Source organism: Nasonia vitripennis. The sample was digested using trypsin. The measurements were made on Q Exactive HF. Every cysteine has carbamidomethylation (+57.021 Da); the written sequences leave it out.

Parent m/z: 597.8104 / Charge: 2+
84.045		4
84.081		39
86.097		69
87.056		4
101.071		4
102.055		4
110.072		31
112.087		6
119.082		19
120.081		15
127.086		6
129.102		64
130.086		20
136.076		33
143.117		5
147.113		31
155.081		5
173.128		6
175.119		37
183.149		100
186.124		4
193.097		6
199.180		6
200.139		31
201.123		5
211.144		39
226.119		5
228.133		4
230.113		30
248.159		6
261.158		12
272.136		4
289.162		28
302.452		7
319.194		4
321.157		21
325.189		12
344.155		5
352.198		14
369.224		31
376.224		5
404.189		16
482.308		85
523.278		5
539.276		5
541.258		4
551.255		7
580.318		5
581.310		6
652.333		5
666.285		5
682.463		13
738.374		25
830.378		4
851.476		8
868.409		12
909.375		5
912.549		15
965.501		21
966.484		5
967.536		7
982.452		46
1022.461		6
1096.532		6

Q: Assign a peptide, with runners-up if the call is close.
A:
- TQNIAQYAASK [99%]

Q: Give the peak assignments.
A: 84.045 (imm(Q-17)) | 84.081 (imm(K-17)) | 86.097 (imm(L/I)) | 87.056 (imm(N)) | 101.071 (imm(Q)) | 129.102 (y1-18) | 130.086 (y1-17) | 136.076 (imm(Y)) | 147.113 (y1) | 230.113 (b2) | 344.155 (b3) | 539.276 (y5) | 738.374 (y7) | 965.501 (y9)